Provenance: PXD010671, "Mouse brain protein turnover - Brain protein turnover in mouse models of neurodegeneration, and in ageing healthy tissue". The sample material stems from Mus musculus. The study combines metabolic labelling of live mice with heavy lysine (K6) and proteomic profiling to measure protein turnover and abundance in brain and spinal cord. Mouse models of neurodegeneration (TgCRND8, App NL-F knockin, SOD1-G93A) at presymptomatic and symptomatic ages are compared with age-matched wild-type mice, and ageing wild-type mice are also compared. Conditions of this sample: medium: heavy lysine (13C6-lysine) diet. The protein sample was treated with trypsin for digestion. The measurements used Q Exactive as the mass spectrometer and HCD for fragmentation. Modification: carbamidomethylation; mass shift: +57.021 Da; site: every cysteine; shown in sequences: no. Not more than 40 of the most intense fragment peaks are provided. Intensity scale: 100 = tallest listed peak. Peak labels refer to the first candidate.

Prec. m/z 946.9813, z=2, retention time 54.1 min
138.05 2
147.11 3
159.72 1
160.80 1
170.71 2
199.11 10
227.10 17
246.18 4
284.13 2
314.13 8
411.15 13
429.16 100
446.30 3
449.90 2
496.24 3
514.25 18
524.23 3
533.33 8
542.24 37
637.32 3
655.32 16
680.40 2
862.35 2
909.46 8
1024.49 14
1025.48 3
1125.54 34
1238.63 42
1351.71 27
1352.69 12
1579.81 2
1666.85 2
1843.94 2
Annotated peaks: y1+ at 147.11 | y2+ at 246.18 | y4+ at 446.30 | y5+ at 533.33 | y6+ at 680.40 | y8+ at 909.46 | y9+ at 1024.49 | y10+ at 1125.54 | y11+ at 1238.63 | y12+ at 1351.71 | y14+ at 1579.81 | y15+ at 1666.85 | b2+ at 227.10 | b3+ at 314.13 | b4+ at 429.16 | b5+ at 542.24 | b6+ at 655.32 | b4-H2O+ at 411.15 | b5-H2O+ at 524.23 | b6-H2O+ at 637.32 | a2+ at 199.11 | a5+ at 514.25
Proposed peptides:
1. (+26.02)-EASDIILTDDNFSSIVK (confidence 0.90)
Modifications: an acetaldehyde adduct on the N-terminus | Precursor error: +3.5 ppm | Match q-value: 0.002 | Species: Mus musculus | Neutral mass: 1891.948 Da | Residues the ladder does not order: E1-A2, D10-N11, S14-I15